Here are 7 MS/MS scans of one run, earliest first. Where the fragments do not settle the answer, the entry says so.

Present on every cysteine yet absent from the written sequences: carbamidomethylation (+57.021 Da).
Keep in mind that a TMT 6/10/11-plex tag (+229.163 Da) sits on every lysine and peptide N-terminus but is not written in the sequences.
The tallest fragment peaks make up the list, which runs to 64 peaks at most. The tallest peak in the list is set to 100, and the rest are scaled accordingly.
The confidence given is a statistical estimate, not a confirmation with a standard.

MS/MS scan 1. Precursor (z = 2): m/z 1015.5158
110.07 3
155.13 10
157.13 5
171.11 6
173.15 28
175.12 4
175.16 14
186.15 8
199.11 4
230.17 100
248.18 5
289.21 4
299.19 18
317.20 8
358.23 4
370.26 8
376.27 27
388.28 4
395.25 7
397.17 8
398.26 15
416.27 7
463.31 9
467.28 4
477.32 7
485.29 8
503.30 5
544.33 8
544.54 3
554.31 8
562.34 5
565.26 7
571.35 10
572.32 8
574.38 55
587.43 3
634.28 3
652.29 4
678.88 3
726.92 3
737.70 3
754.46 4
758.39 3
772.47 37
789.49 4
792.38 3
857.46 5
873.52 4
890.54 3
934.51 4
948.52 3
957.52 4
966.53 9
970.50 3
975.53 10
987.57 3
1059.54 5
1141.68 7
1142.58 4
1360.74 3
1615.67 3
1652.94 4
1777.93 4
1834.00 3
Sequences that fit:
#1 SVSS(+79.97)PTSSNTPTPTK with an M+1 precursor [highly likely]
What each peak is: 230.17 = whole tag | 289.21 = a(1) | 317.20 = b(1) | 376.27 = y(1) | 388.28 = a(2) | 398.26 = b(2)-18 | 416.27 = b(2) | 477.32 = y(2) | 485.29 = b(3)-18 | 503.30 = b(3) | 572.32 = b(4)-98 | 574.38 = y(3) | 652.29 = b(4)-18 | 754.46 = y(5)-18 | 758.39 = y(13)-98^2 | 772.47 = y(5) | 857.46 = b(7)-98 | 873.52 = y(6) | 987.57 = y(7)

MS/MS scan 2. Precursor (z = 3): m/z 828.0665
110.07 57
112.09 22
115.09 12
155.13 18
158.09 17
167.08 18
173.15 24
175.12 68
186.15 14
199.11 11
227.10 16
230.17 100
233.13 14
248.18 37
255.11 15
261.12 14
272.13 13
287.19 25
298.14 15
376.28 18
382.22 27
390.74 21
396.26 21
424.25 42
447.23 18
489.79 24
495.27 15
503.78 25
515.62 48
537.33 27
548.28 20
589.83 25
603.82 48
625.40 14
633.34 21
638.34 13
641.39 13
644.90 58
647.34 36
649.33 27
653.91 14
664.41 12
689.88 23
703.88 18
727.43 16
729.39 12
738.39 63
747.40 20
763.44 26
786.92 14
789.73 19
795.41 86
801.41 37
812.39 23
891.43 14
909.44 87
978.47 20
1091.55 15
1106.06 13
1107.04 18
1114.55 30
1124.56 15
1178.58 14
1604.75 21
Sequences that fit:
#1 GHLSRPEAQ(+0.98)S(+79.97)LSPYTTSANR [highly likely]
What each peak is: 110.07 = imm H | 112.09 = imm R-17 | 158.09 = y(1)-17 | 175.12 = y(1) | 199.11 = int(PE-28) | 227.10 = int(PE) | 230.17 = whole tag | 233.13 = int(PY-28) | 261.12 = int(PY) | 272.13 = y(2)-17 | 287.19 = b(1) | 298.14 = int(PEA) | 382.22 = b(5)-17^2 | 390.74 = b(5)^2 | 396.26 = a(2) | 424.25 = b(2) | 447.23 = y(4) | 495.27 = b(7)-17^2 | 503.78 = b(7)^2 | 537.33 = b(3) | 548.28 = y(5) | 603.82 = b(9)^2 | 638.34 = b(10)-98^2 | 649.33 = y(6) | 738.39 = b(12)-98^2 | 763.44 = b(5)-17 | 786.92 = b(13)-98^2 | 795.41 = precursor-98^3 | 812.39 = y(7) | 891.43 = y(8)-18 | 909.44 = y(8) | 978.47 = y(9)-18 | 1091.55 = y(10)-18 | 1178.58 = y(11)-98 | 1604.75 = y(15)-98

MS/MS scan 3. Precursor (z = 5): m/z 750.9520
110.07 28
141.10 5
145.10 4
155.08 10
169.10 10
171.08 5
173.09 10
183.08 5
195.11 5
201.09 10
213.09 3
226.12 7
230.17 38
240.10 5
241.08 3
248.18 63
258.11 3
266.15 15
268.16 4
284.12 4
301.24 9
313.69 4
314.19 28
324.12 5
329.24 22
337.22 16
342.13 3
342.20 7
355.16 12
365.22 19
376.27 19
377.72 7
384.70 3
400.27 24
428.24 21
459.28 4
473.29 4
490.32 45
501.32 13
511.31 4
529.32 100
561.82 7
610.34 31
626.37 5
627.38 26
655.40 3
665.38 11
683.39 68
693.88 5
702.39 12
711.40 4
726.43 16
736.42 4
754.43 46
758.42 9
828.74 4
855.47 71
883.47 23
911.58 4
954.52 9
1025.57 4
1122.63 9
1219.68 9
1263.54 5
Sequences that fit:
#1 ARVAEPGAEATSSTGEES(+79.97)GS(+79.97)EHPPAVPMHNK with an M+2 precursor [less likely]
#2 ARVAEPGAEATSS(+79.97)TGEES(+79.97)GSEHPPAVPMHNK with an M+2 precursor [less likely]
#3 ARVAEPGAEATS(+79.97)STGEES(+79.97)GSEHPPAVPMHNK with an M+2 precursor [less likely]
#4 ARVAEPGAEATSS(+79.97)TGEESGS(+79.97)EHPPAVPMHNK with an M+2 precursor [less likely]
What each peak is, taking the likeliest candidate: 110.07 = imm H | 226.12 = int(PGA) | 230.17 = whole tag | 240.10 = int(GAE-18) | 258.11 = int(GAE) | 266.15 = int(PPA) | 268.16 = int(PAV) | 284.12 = int(EPG) | 314.19 = y(3)^2 | 355.16 = int(AEPG) | 365.22 = int(PPAV) | 376.27 = y(1) | 428.24 = y(5)^2 | 473.29 = y(2)-17 | 490.32 = y(2) | 561.82 = y(8)^2 | 610.34 = y(9)^2 | 627.38 = y(3) | 758.42 = y(4) | 855.47 = y(5) | 1025.57 = y(7) | 1122.63 = y(8) | 1219.68 = y(9)

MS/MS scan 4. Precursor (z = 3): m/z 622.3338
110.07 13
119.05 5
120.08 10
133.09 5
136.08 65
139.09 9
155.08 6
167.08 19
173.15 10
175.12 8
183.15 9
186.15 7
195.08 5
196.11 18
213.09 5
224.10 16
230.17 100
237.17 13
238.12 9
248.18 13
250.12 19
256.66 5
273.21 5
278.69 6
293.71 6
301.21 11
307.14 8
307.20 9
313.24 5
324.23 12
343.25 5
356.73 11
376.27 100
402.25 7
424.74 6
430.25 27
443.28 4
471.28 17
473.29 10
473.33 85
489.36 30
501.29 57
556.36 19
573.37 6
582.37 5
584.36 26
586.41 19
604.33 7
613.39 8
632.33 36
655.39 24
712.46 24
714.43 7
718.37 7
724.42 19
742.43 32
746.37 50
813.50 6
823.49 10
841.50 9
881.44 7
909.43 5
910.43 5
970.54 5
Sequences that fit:
#1 PGSLASVESPGT(+79.97)PK [highly likely]
#2 PGSLASVES(+79.97)PGTPK [less likely]
What each peak is, taking the likeliest candidate: 230.17 = whole tag | 237.17 = y(2)^2 | 278.69 = y(3)-98^2 | 307.20 = y(4)-98^2 | 376.27 = y(1) | 443.28 = a(3) | 471.28 = b(3) | 473.33 = y(2) | 556.36 = y(3)-98 | 584.36 = b(4) | 613.39 = y(4)-98 | 655.39 = b(5) | 714.43 = a(6) | 724.42 = b(6)-18 | 742.43 = b(6) | 813.50 = a(7) | 823.49 = b(7)-18 | 841.50 = b(7) | 970.54 = b(8)

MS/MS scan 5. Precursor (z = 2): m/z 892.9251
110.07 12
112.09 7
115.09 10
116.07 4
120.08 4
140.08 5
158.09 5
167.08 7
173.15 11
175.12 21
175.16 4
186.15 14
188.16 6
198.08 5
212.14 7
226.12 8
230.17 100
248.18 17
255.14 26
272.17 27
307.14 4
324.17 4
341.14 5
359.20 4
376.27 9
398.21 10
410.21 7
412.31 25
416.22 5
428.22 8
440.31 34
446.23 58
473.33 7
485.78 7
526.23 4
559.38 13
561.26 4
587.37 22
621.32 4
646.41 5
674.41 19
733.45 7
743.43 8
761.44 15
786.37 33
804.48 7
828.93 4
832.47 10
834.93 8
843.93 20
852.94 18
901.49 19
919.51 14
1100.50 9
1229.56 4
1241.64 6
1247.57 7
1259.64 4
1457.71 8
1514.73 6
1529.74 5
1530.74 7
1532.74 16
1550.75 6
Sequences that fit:
#1 PLFSSAS(+79.97)PQDSSPR [almost certain]
What each peak is: 112.09 = imm R-17 | 120.08 = imm F | 158.09 = y(1)-17 | 175.12 = y(1) | 226.12 = int(PQ) | 230.17 = whole tag | 255.14 = y(2)-17 | 272.17 = y(2) | 341.14 = int(PQD) | 359.20 = y(3) | 412.31 = a(2) | 428.22 = y(4)-18 | 440.31 = b(2) | 446.23 = y(4) | 559.38 = a(3) | 561.26 = y(5) | 587.37 = b(3) | 646.41 = a(4) | 674.41 = b(4) | 733.45 = a(5) | 743.43 = b(5)-18 | 761.44 = b(5) | 786.37 = y(7) | 804.48 = a(6) | 832.47 = b(6) | 843.93 = precursor-98^2 | 901.49 = b(7)-98 | 1100.50 = y(11)-98 | 1241.64 = b(10)-98 | 1247.57 = y(12)-98

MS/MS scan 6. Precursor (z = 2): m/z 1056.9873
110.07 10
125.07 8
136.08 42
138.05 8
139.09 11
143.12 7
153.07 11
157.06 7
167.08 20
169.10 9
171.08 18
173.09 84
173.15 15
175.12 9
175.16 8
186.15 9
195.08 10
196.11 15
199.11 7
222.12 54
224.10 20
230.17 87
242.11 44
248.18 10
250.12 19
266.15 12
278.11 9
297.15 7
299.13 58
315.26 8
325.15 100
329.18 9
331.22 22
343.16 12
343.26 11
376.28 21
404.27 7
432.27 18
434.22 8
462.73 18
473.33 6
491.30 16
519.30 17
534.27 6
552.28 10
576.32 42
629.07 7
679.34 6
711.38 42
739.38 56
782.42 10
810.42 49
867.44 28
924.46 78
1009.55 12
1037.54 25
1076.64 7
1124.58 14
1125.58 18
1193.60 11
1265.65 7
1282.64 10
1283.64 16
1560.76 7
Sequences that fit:
#1 TTSGYAGGLSSAYGGLTS(+79.97)PG [almost certain]
What each peak is: 136.08 = imm Y | 173.09 = y(2) | 230.17 = whole tag | 242.11 = y(3)-98 | 278.11 = int(YGG) | 329.18 = int(GGLT) | 331.22 = b(1) | 343.16 = y(4)-98 | 404.27 = a(2) | 432.27 = b(2) | 491.30 = a(3) | 519.30 = b(3) | 576.32 = b(4) | 711.38 = a(5) | 739.38 = b(5) | 782.42 = a(6) | 810.42 = b(6) | 867.44 = b(7) | 924.46 = b(8) | 1009.55 = a(9) | 1037.54 = b(9) | 1124.58 = b(10) | 1125.58 = b(10)+i | 1193.60 = b(11)-18 | 1282.64 = b(12)

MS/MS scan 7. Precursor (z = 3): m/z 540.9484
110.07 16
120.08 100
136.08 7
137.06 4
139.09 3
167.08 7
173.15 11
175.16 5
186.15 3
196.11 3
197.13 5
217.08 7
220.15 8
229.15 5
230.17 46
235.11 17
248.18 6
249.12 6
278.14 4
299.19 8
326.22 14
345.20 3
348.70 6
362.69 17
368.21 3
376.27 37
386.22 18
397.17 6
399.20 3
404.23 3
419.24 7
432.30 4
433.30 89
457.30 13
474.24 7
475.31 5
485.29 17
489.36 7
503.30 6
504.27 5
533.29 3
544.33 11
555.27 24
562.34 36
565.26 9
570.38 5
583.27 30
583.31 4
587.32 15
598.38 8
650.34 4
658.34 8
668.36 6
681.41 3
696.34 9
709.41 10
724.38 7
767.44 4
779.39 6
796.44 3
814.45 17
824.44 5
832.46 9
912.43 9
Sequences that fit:
#1 S(+79.97)SVLTDFEGK [almost certain]
What each peak is: 120.08 = imm F | 217.08 = int(TD) | 230.17 = whole tag | 376.27 = y(1) | 386.22 = b(2)-98 | 397.17 = b(1) | 433.30 = y(2) | 485.29 = b(3)-98 | 544.33 = y(3)-18 | 555.27 = a(3) | 562.34 = y(3) | 565.26 = b(3)-18 | 583.27 = b(3) | 598.38 = b(4)-98 | 668.36 = a(4) | 696.34 = b(4) | 709.41 = y(4) | 779.39 = b(5)-18 | 814.45 = b(6)-98 | 824.44 = y(5) | 912.43 = b(6)

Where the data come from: Taxonomy: Homo sapiens. Protease used: trypsin. Run on Q Exactive.